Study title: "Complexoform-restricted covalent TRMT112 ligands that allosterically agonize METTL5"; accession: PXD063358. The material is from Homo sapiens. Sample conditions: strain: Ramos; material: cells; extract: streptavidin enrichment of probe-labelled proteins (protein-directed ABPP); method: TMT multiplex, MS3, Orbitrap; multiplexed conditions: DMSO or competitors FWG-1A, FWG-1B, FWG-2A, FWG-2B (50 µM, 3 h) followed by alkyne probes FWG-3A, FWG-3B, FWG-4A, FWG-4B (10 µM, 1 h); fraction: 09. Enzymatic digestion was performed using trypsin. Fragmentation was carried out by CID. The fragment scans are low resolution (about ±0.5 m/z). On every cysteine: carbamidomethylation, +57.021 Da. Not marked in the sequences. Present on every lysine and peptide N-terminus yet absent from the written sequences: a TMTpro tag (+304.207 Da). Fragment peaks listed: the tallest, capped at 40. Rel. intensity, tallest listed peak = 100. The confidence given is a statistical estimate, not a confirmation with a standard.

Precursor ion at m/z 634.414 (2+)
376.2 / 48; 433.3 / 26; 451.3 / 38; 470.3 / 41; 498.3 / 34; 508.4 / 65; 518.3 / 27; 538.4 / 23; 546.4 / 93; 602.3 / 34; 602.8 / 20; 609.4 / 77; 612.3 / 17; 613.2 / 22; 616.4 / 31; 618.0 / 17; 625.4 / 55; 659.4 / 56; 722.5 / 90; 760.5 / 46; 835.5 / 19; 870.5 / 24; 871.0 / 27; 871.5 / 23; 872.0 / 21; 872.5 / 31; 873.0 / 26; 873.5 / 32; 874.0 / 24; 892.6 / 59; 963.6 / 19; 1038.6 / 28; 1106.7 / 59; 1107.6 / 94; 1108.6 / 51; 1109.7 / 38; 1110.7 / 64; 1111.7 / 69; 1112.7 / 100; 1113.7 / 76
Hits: {"AGLALSK": "70%", "AGLLASK": "20%"}
Two adjacent residues could be the other way round.
Neutral mass: 1266.813 Da
Ion assignments for the leading candidate: b1 376.2 | b2 433.3 | y1 451.3 | a3 518.3 | y2 538.4 | b3 546.4 | parent-H2O++ 625.4 | y4 722.5 | y5 835.5 | y6 892.6